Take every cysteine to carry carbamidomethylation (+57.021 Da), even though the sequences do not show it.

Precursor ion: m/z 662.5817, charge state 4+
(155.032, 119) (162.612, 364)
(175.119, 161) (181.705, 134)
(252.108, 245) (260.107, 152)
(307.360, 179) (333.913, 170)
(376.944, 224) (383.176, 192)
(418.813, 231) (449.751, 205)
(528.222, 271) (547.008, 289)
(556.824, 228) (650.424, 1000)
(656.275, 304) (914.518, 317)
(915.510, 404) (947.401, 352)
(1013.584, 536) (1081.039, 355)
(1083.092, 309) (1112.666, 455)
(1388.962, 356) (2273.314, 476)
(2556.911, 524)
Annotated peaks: 175.119 -> y1, 914.518 -> y7, 1013.584 -> y8, 1112.666 -> y9, 556.824 -> y9^2, 252.108 -> b2, 528.222 -> b4, 656.275 -> b5, 947.401 -> b8
ID: NHFEQYGALTDCVVVQNQQLKR
Probability correct: 90%
Modified residues: only the fixed ones
Calculated mass: 2646.2973 Da
Mass error: +0.2 ppm
Matched intensity: 34%
Bond coverage: 8 of 21
Protein: Heterogeneous nuclear ribonucleoprotein A0-like (LOC113114291, A0A6P6QX27)
Residues: 27-48
Stretches of unproven order: N1-H2, F3-E4, Y6-A8, L9-V13, Q16-K21

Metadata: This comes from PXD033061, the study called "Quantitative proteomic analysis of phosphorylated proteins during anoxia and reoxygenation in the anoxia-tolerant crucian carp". The sample material stems from Carassius carassius. Conditions of this sample: material: brain; extract: phosphopeptides (TiO2 enrichment). The protease used was trypsin. Data acquired on Q Exactive.